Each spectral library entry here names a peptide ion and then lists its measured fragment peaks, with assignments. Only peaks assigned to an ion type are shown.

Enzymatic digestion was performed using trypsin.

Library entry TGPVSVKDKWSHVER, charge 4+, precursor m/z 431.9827
110.071	999	Imm-H
159.090	634	Imm-W
175.119	514	y1
540.294	190	y4
627.323	337	y5
813.400	283	y6
1056.527	398	y8
1184.618	468	y9
1370.717	850	y11
1469.789	447	y12
1566.843	387	y13
1623.859	423	y14
Confidence: 0.99

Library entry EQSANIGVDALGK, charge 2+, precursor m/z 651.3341
204.134	371	y2
388.257	214	y4
503.282	253	y5
585.321	499	y6-NH3
625.289	189	b6-H2O
659.373	999	y7
772.461	364	y8
886.501	377	y9
957.539	203	y10
1044.568	590	y11
Confidence: 0.90

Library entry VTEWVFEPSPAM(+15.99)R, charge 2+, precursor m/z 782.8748
159.090	414	Imm-W
201.123	263	b2
312.155	320	b3-H2O
330.169	232	b3
417.176	159	int(TEW)
488.250	135	a4
516.245	310	b4
597.299	124	b5-H2O
610.332	645	y6-CH4SO
615.312	176	b5
674.330	999	y6
739.373	253	y7-CH4SO
803.371	322	y7
886.440	979	y8-CH4SO
950.440	960	y8
985.509	393	y9-CH4SO
1049.505	308	y9
1171.585	172	y10-CH4SO
Confidence: 0.99

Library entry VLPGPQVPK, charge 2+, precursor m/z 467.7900
147.113	34	y1
155.081	50	int(PG)
185.165	311	a2
244.166	106	y2
283.141	14	int(GPQ)
325.187	35	int(PQV)
343.234	16	y3
380.193	107	int(PGPQ)
382.210	26	int(GPQV)
479.261	293	int(PGPQV)
568.345	149	y5
576.312	21	int(PGPQVP)
625.367	176	y6
722.420	999	y7
Confidence: 0.99

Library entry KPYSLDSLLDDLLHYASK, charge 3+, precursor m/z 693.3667
110.071	719	Imm-H
129.101	990	y1-H2O
136.075	782	Imm-Y
147.113	515	y1
234.144	166	y2
305.185	137	y3
348.155	173	int(PYS)
468.244	452	y4
473.751	153	y8++
576.263	219	int(PYSLD)
605.300	641	y5
704.361	215	b6
718.390	565	y6
773.385	228	b7-H2O
791.389	825	b7
831.470	310	y7
904.481	798	b8
946.503	310	y8
1061.529	999	y9
1174.616	470	y10
1950.001	384	y17
Confidence: 0.99